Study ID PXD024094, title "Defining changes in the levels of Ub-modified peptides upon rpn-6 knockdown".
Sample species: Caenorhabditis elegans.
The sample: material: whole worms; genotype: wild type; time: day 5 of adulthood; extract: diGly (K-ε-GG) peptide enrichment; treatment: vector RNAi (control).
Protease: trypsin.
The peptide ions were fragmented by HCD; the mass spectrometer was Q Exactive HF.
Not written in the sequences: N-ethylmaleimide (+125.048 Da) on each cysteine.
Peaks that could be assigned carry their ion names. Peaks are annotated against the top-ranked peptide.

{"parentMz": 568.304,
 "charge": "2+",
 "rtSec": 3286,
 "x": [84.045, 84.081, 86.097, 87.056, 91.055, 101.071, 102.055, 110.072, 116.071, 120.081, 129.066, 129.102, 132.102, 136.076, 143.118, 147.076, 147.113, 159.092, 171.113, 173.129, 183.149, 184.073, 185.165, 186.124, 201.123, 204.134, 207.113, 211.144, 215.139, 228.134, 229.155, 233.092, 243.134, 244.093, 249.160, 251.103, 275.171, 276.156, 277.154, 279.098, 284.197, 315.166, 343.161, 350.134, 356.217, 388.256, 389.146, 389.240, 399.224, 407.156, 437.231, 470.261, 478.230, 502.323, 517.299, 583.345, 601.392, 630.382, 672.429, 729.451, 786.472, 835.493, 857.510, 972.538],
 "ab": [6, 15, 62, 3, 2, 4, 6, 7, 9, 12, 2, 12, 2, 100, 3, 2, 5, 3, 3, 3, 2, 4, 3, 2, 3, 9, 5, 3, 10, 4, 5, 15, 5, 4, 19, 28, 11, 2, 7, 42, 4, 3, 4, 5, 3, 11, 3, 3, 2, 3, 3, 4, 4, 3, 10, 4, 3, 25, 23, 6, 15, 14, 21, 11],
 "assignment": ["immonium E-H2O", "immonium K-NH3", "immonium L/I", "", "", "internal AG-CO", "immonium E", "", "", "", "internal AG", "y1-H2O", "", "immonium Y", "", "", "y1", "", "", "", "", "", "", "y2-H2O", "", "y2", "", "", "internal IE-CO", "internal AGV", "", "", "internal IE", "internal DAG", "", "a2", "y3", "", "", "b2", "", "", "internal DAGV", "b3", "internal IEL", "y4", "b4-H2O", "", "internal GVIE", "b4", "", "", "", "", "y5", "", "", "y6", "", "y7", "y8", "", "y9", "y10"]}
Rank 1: YDAGVIELAGK [very high, 99%]
Modifications: none | Formula: C51H82N12O17 | Monoisotopic mass: 1134.5921 Da | Cleavages seen: 10 of 10 | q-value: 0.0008 | Protein match: Transthyretin-like protein 2 (ttr-2, P34500) | Protein's organism: Caenorhabditis elegans | Observed mass: 1134.593 Da | Order taken from the database: none